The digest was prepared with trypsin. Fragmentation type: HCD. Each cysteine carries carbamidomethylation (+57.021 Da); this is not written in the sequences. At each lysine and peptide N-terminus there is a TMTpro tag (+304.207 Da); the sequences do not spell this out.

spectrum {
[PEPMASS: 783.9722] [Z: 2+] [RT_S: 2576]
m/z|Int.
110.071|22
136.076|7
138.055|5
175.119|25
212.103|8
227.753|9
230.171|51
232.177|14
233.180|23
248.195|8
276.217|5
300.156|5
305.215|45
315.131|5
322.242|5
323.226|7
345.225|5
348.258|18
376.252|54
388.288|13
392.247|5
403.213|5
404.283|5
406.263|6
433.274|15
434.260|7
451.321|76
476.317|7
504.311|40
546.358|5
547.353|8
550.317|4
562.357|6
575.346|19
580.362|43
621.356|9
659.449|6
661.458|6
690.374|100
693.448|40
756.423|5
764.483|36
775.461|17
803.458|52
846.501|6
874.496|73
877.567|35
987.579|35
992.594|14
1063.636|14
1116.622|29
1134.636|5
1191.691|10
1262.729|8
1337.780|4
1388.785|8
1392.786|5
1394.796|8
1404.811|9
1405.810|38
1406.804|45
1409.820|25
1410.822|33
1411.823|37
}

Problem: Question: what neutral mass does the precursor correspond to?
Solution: The m/z less the proton mass (1.00728), all multiplied by 2, is 1565.930 Da.

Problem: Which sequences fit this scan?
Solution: {"AQADLALEK": "99%"}

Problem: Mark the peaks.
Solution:
451.321: y1
580.362: y2
693.448: y3
764.483: y4
877.567: y5
992.594: y6
1063.636: y7
1191.691: y8
376.252: b1
504.311: b2
575.346: b3
690.374: b4
803.458: b5
874.496: b6
987.579: b7
1116.622: b8
562.357: y2-H2O
348.258: a1
476.317: a2
547.353: a3
846.501: a6
775.461: p-NH3++
300.156: internal ADL
315.131: internal QAD
305.215: whole tag